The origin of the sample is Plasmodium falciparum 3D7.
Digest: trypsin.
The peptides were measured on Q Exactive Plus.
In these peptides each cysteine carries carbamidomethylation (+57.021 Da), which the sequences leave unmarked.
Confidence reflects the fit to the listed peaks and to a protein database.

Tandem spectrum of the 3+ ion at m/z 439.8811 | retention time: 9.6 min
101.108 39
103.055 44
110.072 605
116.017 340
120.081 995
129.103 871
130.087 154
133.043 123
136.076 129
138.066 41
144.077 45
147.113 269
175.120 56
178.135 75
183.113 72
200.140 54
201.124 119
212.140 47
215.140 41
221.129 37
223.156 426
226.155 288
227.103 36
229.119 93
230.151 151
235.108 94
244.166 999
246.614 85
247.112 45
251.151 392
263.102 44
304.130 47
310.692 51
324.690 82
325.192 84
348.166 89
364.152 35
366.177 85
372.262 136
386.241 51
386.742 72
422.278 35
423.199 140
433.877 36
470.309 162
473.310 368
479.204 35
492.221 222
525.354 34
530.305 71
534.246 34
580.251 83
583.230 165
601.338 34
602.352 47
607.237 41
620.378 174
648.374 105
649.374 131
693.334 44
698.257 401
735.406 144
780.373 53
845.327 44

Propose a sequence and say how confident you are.
  HIDGCDFTKPK (prob. 0.99)

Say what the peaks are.
101.108 [K immonium] | 110.072 [H immonium] | 120.081 [F immonium] | 129.103 [y1-H2O] | 130.087 [y1-NH3] | 133.043 [C(cam) immonium] | 147.113 [y1] | 201.124 [internal ID-CO] | 212.140 [internal TK-H2O] | 223.156 [a2] | 226.155 [y2-H2O] | 229.119 [internal ID] | 230.151 [internal TK] | 235.108 [internal DF-CO] | 244.166 [y2] | 251.151 [b2] | 263.102 [internal DF] | 310.692 [y5²⁺] | 348.166 [b3-H2O] | 364.152 [internal DFT] | 366.177 [b3] | 372.262 [y3] | 423.199 [b4] | 433.877 [precursor-H2O³⁺] | 473.310 [y4] | 534.246 [y9²⁺] | 583.230 [b5] | 620.378 [y5] | 698.257 [b6] | 735.406 [y6] | 845.327 [b7]

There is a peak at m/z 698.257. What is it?
m/z 698.257: b6, the first 6 residues (HIDGCD), charge 1+.

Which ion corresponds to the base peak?
The peak at m/z 244.166 comes from y2, that is, the last 2 residues (PK), charge 1+.

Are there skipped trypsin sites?
The peptide contains none.

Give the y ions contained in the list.
y1, y2, y3, y4, y5, y6 and y9.